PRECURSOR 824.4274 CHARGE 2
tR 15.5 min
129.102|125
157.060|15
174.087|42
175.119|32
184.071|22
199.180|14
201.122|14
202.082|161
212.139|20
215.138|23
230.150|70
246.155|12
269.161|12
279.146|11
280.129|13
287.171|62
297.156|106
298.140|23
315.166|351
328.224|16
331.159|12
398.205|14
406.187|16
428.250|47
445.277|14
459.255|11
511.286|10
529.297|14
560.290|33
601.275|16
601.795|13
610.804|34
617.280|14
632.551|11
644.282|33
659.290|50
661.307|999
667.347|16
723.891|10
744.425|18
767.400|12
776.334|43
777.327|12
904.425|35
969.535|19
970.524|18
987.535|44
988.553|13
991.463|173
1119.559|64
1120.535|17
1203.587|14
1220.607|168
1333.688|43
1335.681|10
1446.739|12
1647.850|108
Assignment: NSLITKSKDPGTC(cam)AR
Match confidence: 99%
Competing matches: none
Modified residues: carbamidomethylation on C13
Formula: C67H118N22O24S
Calculated monoisotopic mass: 1646.8410 Da
Bonds covered: 12 of 14
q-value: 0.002
Taxon: Pseudomonas aeruginosa
Precursor neutral mass: 1646.840 Da
Specificity: one end was not made by the enzyme
Residues the ladder does not order: P10-T12
Fragment annotation: 175.119 = y1 | 246.155 = y2 | 406.187 = y3 | 661.307 = y6 | 776.334 = y7 | 904.425 = y8 | 991.463 = y9 | 1119.559 = y10 | 560.290 = y10^2+ | 1220.607 = y11 | 610.804 = y11^2+ | 1333.688 = y12 | 667.347 = y12^2+ | 723.891 = y13^2+ | 767.400 = y14^2+ | 202.082 = b2 | 315.166 = b3 | 428.250 = b4 | 529.297 = b5 | 744.425 = b7 | 987.535 = b9 | 644.282 = y6-17 | 1203.587 = y11-17 | 601.795 = y11-18^2+ | 184.071 = b2-18 | 297.156 = b3-18 | 298.140 = b3-17 | 511.286 = b5-18 | 969.535 = b9-18 | 970.524 = b9-17 | 174.087 = a2 | 287.171 = a3 | 1647.850 = precursor | 201.122 = internal SL | 212.139 = internal TK-18 | 215.138 = internal IT | 230.150 = internal TK | 328.224 = internal LIT | 331.159 = internal SKD | 398.205 = internal KDPG | 445.277 = internal TKSK | 459.255 = internal KSKD

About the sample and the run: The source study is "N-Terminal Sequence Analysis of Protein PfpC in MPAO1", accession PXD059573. The sample material stems from Pseudomonas aeruginosa PAO1. Gel band destained, reduced with DTT, alkylated with iodoacetamide, digested in-gel with trypsin, chymotrypsin or Glu-C, peptides extracted with acetonitrile and formic acid; LC-MS/MS on Q Exactive HF. The sample: strain: MPAO1; extract: in-gel protease digest. The proteins had been digested by chymotrypsin. The mass spectrometer used for acquisition was Q Exactive HF.